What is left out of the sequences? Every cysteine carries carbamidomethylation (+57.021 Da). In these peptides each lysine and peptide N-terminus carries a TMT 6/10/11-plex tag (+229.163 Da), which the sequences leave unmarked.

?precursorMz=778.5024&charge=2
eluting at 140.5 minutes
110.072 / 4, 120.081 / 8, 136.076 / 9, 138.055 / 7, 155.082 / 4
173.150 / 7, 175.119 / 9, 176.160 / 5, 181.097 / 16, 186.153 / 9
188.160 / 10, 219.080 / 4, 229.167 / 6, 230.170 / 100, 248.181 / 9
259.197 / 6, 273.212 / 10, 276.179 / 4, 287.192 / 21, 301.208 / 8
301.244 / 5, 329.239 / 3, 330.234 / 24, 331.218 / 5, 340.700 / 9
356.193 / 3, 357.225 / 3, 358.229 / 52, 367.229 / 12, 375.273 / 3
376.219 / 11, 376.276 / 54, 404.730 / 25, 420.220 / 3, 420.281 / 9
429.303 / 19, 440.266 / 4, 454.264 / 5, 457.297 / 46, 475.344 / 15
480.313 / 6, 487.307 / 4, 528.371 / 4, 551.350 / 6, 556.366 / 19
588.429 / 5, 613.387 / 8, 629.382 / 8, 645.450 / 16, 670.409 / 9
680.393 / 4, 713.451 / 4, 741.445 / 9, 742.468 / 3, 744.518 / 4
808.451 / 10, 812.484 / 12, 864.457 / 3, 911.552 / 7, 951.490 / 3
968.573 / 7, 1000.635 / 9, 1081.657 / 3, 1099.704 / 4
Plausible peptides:
- GAVVGGAAVGLVK: 0.99
Mods: only the fixed ones
Chemical formula: C65[13C]8H128N16[15N]2O18
Calculated monoisotopic mass: 1554.9863 Da
Precursor error: +2.5 ppm
Explained intensity: 62%
Backbone bonds with an ion: 12 of 12
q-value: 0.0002
Measured neutral mass: 1554.990 Da
Order not shown by the fragments: none
Peak assignments: 230.17 -> intact tag | 259.20 -> a1 | 287.19 -> b1 | 330.23 -> a2 | 358.23 -> b2 | 376.28 -> y1 | 429.30 -> a3 | 457.30 -> b3 | 475.34 -> y2 | 528.37 -> a4 | 556.37 -> b4 | 588.43 -> y3 | 613.39 -> b5 | 645.45 -> y4 | 670.41 -> b6 | 713.45 -> a7 | 741.45 -> b7 | 744.52 -> y5 | 812.48 -> b8 | 911.55 -> b9 | 968.57 -> b10 | 1000.64 -> y9 | 1081.66 -> b11 | 1099.70 -> y10

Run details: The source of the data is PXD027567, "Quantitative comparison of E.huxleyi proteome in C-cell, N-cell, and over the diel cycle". The sample originates from Emiliania huxleyi. Quantitative TMT proteomics of whole-cell Emiliania huxleyi proteome over a 24 hour light/dark cycle, and comparing calcifying C-cells with non-calcifying N-cells. The design samples time points across the diel cycle. The enzyme used for digestion was trypsin. For these measurements the instrument was Q Exactive HF and fragmentation was done by HCD.